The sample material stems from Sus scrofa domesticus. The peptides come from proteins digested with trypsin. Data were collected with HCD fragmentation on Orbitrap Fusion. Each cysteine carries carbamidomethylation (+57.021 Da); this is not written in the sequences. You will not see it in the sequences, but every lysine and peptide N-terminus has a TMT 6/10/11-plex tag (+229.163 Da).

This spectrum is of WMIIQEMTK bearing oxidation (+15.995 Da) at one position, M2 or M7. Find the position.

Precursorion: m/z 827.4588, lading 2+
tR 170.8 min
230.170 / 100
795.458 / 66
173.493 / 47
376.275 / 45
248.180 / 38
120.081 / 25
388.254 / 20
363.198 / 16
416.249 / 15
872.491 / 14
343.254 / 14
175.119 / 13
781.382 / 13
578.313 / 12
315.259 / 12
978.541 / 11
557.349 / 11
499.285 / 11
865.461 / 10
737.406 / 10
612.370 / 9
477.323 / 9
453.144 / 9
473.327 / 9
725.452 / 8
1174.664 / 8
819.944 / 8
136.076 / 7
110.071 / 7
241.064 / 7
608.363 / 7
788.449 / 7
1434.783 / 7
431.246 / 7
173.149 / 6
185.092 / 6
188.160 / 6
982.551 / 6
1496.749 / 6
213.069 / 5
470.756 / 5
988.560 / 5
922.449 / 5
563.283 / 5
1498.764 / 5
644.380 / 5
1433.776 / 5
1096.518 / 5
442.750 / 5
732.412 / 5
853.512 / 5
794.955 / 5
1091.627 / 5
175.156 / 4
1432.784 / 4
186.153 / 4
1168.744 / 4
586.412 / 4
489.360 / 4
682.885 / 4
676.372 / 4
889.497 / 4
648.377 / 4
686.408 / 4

So it is M2: WM[Oxidation]IIQEMTK. With the modification on M2 there is a fit to y4+ at 737.406, y5+ at 865.461 and y6+ at 978.541; with it on M7 there is not.

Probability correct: 99%
Ion assignments:
230.17	whole tag
376.28	y1+
388.25	a1+
416.25	b1+
477.32	y2+
499.29	b2-CH4SO+
563.28	b2+
608.36	y3+
612.37	b3-CH4SO+
648.38	a3+
676.37	b3+
725.45	b4-CH4SO+
737.41	y4+
795.46	p-CH4SO++
853.51	b5-CH4SO+
865.46	y5+
978.54	y6+
982.55	b6-CH4SO+
1091.63	y7+
1174.66	y8-CH4SO+